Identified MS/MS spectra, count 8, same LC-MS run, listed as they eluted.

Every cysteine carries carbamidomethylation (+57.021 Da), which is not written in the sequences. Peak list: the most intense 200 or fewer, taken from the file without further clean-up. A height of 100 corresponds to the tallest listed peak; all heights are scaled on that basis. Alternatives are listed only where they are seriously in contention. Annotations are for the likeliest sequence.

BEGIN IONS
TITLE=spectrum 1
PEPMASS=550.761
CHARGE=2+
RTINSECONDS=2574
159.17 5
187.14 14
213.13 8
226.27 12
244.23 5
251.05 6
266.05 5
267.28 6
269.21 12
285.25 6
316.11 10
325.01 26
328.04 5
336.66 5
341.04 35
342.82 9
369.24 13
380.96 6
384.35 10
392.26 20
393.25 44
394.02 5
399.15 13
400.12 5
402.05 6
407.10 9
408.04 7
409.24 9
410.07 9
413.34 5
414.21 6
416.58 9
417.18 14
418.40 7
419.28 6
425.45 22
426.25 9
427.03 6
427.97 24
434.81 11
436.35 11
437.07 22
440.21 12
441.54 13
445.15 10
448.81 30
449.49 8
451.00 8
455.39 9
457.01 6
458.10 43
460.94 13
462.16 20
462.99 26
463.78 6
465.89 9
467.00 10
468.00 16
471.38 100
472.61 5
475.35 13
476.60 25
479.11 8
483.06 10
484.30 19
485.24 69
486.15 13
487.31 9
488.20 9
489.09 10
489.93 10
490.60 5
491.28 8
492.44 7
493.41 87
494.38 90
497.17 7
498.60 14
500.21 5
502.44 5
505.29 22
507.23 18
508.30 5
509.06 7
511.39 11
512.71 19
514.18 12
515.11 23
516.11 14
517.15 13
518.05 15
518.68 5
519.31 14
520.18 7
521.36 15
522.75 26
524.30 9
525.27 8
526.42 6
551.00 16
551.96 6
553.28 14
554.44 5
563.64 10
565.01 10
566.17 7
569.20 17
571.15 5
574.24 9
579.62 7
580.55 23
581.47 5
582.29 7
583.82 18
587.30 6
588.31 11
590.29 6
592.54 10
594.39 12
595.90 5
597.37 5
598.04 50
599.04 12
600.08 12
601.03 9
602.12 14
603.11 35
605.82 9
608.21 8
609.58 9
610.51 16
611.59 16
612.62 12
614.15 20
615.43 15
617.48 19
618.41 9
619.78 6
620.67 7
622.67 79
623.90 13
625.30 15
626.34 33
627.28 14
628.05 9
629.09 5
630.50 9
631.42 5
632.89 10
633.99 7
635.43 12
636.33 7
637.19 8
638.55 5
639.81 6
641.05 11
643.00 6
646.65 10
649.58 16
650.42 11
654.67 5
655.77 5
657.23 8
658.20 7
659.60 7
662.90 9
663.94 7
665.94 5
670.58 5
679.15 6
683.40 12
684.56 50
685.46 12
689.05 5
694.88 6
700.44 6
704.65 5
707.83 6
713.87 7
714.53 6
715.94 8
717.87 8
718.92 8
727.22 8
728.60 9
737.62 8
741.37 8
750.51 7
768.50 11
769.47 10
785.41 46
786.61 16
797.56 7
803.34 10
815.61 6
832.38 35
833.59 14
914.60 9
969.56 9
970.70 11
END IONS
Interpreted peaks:
a(2): 159.17
b(2): 187.14
y(2): 269.21
b(3): 316.11
y(6)++: 393.25
b(4): 417.18
y(3): 425.45
y(3) iso1: 426.25
y(7)++: 458.10
b(8)++: 485.24
y(8)++: 493.41
y(4): 553.28
y(4) iso1: 554.44
y(5): 684.56
y(5) iso1: 685.46
y(6): 785.41
b(7): 832.38
y(7): 914.60
b(8): 969.56
ID: DAETMQRHL
Estimated probability: 99%
Competing matches: none close

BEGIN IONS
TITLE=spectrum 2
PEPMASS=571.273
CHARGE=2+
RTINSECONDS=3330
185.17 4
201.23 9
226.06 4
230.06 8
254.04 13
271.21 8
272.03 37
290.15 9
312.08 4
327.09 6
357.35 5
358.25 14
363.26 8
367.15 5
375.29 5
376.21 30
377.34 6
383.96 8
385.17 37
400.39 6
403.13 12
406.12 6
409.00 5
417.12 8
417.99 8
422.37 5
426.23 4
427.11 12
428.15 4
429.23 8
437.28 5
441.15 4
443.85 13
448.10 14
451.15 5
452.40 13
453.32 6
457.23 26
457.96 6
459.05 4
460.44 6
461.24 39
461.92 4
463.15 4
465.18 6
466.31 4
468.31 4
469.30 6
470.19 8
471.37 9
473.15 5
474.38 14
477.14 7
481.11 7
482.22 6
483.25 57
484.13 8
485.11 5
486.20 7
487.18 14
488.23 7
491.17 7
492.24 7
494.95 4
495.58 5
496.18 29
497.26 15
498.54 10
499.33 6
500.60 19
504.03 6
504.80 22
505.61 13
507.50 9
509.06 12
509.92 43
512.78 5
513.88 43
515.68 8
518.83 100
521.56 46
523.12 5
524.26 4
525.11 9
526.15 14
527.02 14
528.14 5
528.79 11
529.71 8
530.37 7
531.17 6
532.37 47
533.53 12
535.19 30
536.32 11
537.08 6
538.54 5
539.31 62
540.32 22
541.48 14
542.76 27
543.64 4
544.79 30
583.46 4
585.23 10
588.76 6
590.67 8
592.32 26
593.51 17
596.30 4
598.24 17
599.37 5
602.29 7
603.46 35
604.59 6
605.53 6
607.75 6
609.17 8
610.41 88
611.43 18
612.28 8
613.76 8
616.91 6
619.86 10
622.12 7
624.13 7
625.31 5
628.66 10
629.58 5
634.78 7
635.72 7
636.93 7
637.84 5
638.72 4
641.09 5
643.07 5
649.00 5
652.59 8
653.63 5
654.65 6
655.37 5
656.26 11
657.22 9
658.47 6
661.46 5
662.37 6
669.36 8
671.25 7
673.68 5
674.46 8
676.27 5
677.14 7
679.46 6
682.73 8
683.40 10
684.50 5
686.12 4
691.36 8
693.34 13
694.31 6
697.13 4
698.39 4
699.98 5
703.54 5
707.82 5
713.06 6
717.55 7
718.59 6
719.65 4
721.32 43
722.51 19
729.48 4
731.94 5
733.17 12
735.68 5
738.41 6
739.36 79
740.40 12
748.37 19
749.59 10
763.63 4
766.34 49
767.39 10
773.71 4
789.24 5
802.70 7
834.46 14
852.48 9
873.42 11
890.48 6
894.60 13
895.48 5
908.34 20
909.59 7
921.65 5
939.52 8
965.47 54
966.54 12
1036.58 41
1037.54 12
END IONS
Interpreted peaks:
b(3)-H2O: 272.03
b(3): 290.15
y(4)-H2O: 358.25
y(4): 376.21
y(4) iso1: 377.34
b(4)-H2O: 385.17
b(4): 403.13
b(9)++: 483.25
y(10)++: 513.88
b(10)++: 518.83
b(5): 532.37
b(5) iso1: 533.53
y(5): 539.31
y(5) iso1: 540.32
b(6)-H2O: 585.23
y(6)-H2O: 592.32
y(6): 610.41
y(6) iso1: 611.43
y(7): 739.36
y(7) iso1: 740.40
b(7)-H2O: 748.37
b(7): 766.34
b(7) iso1: 767.39
y(8)-H2O: 834.46
y(8): 852.48
y(9): 939.52
b(9): 965.47
b(9) iso1: 966.54
b(10): 1036.58
b(10) iso1: 1037.54
ID: DSSLEAYKAAS
Estimated probability: 99%
Competing matches: none close

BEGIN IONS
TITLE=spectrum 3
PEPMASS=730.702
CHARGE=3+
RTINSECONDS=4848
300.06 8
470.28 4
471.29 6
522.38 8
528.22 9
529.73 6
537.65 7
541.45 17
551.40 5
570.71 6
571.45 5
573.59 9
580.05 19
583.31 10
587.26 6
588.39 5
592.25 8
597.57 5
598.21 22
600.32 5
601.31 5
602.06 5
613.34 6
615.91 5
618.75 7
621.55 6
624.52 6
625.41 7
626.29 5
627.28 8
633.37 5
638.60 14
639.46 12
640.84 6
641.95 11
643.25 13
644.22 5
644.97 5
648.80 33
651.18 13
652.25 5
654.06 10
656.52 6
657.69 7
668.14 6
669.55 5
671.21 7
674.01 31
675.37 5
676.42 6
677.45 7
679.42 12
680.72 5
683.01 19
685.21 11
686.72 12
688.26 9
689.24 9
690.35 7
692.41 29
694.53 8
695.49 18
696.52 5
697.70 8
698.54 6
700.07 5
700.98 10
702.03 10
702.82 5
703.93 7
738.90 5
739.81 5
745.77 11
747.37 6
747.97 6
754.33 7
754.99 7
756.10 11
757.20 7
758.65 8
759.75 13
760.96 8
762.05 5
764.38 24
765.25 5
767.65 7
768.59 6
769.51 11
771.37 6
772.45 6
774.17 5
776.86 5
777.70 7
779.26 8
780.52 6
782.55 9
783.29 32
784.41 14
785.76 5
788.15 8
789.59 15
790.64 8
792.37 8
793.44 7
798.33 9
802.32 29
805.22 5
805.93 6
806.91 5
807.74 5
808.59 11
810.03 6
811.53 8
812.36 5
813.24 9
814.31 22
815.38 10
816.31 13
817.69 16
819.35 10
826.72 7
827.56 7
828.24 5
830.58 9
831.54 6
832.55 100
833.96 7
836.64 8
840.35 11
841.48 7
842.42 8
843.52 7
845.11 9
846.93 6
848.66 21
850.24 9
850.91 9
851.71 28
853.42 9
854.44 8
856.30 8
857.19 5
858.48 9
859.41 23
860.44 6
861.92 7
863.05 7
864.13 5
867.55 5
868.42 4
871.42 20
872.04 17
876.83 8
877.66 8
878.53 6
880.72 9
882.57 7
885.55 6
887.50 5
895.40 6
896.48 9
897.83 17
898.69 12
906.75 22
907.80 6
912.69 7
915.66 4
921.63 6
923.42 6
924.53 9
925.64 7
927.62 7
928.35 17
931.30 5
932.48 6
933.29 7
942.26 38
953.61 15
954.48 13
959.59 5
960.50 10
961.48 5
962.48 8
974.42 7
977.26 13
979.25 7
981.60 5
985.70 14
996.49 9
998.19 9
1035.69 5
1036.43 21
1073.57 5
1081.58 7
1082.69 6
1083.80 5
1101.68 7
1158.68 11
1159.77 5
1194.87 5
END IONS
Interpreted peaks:
b(5): 470.28
b(10)++: 541.45
b(6) or b(11)++: 598.21
b(12)++: 648.80
y(8): 679.42
b(8): 840.35
b(8) iso1: 841.48
b(16)++: 842.42
y(10): 895.40
b(18)++: 906.75
b(19)++: 942.26
b(9): 953.61
b(20)++: 985.70
y(11): 996.49
b(10): 1081.58
b(10) iso1: 1082.69
ID: DALLGQNKIQITSEDGGAASTT
Estimated probability: 99%
Competing matches: none close

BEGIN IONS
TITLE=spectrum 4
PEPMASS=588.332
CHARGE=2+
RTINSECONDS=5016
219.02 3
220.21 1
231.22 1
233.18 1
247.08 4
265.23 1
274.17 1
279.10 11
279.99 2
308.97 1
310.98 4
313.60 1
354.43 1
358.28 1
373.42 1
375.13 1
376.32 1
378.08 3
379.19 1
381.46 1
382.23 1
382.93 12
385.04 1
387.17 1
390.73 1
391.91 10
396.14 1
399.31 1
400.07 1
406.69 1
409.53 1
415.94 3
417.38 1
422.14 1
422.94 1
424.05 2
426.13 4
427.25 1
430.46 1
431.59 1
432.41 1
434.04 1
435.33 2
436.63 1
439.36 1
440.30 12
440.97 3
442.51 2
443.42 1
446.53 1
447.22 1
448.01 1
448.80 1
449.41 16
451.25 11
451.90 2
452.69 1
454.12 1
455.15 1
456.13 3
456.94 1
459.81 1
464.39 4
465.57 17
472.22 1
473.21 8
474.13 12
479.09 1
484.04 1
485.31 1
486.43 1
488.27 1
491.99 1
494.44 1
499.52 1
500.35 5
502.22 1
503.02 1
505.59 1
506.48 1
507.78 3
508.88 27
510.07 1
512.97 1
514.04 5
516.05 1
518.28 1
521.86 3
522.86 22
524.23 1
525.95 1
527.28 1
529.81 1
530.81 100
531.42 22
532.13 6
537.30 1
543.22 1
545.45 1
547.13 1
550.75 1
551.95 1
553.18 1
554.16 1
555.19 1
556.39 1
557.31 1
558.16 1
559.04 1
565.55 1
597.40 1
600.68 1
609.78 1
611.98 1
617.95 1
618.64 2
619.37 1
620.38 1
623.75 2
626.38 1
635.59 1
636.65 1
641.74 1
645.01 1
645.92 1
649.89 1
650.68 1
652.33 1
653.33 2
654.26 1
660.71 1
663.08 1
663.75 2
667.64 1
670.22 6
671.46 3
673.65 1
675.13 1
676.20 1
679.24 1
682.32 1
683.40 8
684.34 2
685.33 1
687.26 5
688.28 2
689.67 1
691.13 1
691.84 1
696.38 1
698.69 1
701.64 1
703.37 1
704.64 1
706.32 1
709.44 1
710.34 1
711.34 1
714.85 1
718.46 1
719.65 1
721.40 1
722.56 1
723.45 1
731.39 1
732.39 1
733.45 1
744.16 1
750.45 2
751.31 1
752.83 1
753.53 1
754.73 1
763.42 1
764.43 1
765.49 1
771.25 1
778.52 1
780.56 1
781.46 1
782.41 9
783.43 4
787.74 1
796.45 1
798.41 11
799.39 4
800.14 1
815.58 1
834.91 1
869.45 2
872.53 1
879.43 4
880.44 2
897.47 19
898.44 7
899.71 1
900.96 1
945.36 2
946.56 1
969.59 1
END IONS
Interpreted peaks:
y(2): 279.10
y(3): 378.08
y(3) iso1: 379.19
b(4): 426.13
b(4) iso1: 427.25
b(8)-H2O++: 440.30
b(8)++: 449.41
b(9)++: 522.86
y(9)++: 530.81
b(6): 670.22
b(7): 798.41
b(7) iso1: 799.39
b(8)-H2O: 879.43
b(8)-H2O iso1: 880.44
b(8): 897.47
b(8) iso1: 898.44
ID: DGPRPFKVFL
Estimated probability: 99%
Competing matches: none close

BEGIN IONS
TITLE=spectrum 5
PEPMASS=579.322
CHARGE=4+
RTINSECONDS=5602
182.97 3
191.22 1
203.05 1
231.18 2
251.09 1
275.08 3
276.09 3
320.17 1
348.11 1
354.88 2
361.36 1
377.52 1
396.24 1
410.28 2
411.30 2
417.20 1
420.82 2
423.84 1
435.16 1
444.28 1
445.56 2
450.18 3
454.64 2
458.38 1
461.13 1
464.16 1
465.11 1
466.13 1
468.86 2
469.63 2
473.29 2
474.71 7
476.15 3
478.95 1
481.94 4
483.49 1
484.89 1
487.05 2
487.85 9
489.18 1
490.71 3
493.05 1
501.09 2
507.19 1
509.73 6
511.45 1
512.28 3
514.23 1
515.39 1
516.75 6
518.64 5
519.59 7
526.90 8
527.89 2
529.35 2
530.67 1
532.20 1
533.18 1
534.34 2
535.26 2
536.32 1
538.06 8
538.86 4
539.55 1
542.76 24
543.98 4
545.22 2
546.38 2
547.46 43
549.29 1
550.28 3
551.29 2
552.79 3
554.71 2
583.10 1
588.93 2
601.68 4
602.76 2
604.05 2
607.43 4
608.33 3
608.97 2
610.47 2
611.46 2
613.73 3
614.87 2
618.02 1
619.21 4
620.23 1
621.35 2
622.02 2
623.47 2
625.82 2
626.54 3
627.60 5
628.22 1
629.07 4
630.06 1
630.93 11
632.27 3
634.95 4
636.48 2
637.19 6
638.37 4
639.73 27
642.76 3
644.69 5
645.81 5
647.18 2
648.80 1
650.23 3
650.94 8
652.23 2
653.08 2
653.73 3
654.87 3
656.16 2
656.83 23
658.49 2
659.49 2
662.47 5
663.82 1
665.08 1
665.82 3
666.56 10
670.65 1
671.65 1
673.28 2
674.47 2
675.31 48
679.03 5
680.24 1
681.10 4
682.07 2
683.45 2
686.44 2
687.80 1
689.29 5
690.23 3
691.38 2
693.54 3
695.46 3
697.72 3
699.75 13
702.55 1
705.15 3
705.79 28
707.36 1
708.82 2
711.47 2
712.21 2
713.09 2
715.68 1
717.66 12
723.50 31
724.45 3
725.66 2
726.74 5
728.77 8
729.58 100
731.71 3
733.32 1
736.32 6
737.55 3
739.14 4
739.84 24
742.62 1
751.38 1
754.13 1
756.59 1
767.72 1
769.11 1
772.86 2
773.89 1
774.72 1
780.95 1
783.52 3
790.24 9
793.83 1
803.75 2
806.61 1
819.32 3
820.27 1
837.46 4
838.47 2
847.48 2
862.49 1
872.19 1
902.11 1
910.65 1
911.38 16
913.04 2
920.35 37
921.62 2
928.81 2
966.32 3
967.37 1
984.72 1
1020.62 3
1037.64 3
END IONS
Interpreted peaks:
b(4): 476.15
y(10)++: 639.73
y(16)+++: 656.83
y(11)++: 675.31
y(5): 695.46
y(17)+++: 705.79
b(18)+++: 723.50
y(18)+++: 729.58
b(6): 736.32
y(12)++: 739.84
y(13)++: 790.24
b(7): 837.46
b(7) iso1: 838.47
y(15)-H2O++ or y(15)-NH3++: 911.38
y(15)++: 920.35
b(9): 1037.64
ID: (+42.01)-SAFKPYTEALEVLKKYEKK
Estimated probability: 99%
Competing matches: none close

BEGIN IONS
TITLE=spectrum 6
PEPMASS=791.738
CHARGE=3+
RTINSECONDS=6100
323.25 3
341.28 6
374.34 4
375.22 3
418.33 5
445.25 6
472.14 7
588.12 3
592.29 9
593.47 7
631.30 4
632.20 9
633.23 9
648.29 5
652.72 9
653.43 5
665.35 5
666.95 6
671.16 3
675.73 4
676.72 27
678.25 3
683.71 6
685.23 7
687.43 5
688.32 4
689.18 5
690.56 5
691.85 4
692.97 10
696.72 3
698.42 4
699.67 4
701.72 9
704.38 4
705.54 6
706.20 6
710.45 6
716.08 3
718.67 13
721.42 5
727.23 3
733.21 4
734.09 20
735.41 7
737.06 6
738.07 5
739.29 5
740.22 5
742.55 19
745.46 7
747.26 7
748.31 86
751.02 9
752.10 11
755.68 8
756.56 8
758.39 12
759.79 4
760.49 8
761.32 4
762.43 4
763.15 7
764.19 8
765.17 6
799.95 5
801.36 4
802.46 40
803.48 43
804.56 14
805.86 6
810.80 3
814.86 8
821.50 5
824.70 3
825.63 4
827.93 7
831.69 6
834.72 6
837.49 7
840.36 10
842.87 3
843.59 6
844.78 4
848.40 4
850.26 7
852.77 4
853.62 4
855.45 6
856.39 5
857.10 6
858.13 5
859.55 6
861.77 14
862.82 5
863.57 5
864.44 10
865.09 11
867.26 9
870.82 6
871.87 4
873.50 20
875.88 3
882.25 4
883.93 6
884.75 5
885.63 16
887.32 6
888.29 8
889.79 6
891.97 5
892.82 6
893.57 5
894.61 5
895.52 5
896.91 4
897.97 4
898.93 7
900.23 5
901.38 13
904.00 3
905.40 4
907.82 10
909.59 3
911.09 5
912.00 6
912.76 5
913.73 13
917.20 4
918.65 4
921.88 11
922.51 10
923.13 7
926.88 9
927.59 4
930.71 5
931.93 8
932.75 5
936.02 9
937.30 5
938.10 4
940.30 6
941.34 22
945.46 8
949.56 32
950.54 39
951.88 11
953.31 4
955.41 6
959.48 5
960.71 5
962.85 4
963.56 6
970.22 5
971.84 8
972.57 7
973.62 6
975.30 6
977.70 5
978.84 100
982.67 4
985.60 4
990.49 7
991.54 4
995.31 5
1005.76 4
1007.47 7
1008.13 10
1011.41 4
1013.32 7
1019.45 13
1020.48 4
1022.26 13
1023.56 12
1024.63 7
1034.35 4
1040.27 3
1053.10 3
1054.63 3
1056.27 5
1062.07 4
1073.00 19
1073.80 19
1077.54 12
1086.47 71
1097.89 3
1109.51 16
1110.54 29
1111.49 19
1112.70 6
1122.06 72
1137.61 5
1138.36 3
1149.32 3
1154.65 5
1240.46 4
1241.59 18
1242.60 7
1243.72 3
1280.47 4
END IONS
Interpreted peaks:
b(20)+++: 748.31
y(15)-H2O++: 802.46
b(16)++: 921.88
b(17)++: 978.84
y(9): 1007.47
b(18)++: 1022.26
y(18)++: 1023.56
y(19)++: 1073.00
b(19)++: 1086.47
ID: DIVFNYASSKKISEEMISQAI
Estimated probability: 90%
Competing matches: none close

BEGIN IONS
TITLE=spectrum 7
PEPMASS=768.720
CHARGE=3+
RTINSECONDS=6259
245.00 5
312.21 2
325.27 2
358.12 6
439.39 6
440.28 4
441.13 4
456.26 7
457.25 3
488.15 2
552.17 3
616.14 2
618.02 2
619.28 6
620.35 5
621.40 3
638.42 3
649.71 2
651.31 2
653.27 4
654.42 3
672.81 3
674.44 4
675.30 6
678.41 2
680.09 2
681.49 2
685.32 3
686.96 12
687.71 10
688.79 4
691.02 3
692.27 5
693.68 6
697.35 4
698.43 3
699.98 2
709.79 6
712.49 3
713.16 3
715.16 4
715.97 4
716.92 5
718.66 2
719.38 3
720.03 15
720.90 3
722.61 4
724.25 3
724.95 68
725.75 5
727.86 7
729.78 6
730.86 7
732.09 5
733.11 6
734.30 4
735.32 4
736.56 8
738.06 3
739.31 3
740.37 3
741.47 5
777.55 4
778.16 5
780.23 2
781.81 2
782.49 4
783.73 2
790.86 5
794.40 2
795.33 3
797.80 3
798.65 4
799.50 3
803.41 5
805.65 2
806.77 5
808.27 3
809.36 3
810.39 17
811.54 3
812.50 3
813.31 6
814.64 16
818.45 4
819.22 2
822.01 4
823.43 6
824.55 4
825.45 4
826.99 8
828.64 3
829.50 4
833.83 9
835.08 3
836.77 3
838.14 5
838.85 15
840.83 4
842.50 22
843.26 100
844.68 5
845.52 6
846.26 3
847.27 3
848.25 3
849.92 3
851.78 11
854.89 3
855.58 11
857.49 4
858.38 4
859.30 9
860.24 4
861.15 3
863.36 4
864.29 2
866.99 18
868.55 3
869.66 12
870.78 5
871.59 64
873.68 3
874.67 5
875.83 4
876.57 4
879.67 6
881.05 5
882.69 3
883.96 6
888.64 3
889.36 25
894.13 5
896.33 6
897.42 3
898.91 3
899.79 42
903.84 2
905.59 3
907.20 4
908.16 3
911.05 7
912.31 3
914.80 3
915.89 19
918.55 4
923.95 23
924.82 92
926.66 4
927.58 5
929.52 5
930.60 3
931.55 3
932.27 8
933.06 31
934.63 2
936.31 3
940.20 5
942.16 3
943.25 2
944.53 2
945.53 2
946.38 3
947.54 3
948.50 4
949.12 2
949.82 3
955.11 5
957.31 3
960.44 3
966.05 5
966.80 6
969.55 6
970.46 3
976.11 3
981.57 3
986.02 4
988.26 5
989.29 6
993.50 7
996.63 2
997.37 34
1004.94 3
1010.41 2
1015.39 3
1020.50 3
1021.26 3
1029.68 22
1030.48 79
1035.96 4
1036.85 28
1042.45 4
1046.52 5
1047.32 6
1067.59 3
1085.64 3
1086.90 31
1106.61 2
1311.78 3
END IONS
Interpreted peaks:
b(3): 312.21
b(8): 823.43
b(8) iso1: 824.55
y(17)++: 889.36
y(18)-NH3++ or y(18)-H2O++: 923.95
y(18)++: 932.27
y(19)++: 997.37
y(10): 1067.59
b(11): 1106.61
ID: DPVESPVVGIIMGSDSDLSKMK
Estimated probability: 90%
Competing matches: none close

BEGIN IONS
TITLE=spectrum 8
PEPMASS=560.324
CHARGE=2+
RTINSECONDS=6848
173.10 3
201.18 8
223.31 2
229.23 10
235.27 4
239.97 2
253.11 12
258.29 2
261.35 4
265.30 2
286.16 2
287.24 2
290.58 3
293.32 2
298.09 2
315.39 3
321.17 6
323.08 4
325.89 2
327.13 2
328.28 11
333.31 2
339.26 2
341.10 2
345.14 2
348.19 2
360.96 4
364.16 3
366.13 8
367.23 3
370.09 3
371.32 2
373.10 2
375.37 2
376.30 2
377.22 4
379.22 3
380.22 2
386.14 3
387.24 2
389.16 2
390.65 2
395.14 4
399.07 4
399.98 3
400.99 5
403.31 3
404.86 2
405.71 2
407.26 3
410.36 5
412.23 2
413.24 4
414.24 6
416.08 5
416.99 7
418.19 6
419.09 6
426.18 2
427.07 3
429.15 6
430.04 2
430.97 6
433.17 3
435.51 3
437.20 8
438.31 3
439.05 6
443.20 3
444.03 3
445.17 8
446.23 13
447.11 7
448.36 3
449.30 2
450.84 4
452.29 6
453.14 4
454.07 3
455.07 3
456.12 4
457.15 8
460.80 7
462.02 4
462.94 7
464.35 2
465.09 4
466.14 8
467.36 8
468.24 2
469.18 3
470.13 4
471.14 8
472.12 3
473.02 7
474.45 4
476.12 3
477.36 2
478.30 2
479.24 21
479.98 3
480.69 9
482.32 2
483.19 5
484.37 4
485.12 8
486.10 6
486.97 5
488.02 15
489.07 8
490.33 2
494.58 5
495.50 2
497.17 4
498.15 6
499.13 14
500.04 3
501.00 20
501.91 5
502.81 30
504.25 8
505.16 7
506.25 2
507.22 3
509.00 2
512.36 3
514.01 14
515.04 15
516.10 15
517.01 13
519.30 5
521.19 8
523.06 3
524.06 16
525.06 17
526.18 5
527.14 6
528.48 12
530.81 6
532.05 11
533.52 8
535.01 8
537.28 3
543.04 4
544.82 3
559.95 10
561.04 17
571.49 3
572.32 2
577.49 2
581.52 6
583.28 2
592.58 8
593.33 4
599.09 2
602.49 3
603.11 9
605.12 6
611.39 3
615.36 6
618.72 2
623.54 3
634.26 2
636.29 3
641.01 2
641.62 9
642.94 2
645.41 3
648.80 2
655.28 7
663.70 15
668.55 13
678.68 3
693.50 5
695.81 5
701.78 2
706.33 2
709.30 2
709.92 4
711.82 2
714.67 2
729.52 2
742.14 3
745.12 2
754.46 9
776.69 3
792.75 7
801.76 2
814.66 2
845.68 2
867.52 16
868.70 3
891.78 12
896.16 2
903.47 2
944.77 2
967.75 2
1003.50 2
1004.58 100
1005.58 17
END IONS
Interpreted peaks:
a(2): 201.18
b(2): 229.23
y(2): 253.11
b(3): 328.28
y(8)++: 446.23
y(4): 479.24
y(9)++ or b(9)++: 502.81
b(5): 528.48
y(5): 592.58
y(6): 663.70
b(7): 754.46
b(8): 867.52
b(8) iso1: 868.70
y(8): 891.78
y(9) or b(9): 1004.58
ID: DIVEALLLHP
Estimated probability: 95%
Competing matches: IDVEALLLHP - 5%

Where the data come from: The sample was obtained from Schizosaccharomyces pombe OY26. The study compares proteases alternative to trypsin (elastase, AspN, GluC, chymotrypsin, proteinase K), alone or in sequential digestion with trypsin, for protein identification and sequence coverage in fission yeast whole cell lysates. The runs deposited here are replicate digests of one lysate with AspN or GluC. Recorded for this sample: strain: oy26; material: whole cell lysate; extract: in-gel digest with AspN. Enzymatic digestion was performed using Asp-N. The spectra come from LTQ Orbitrap Elite, and fragmentation was by CID. Fragments were measured at unit resolution, so match them within 0.5 m/z.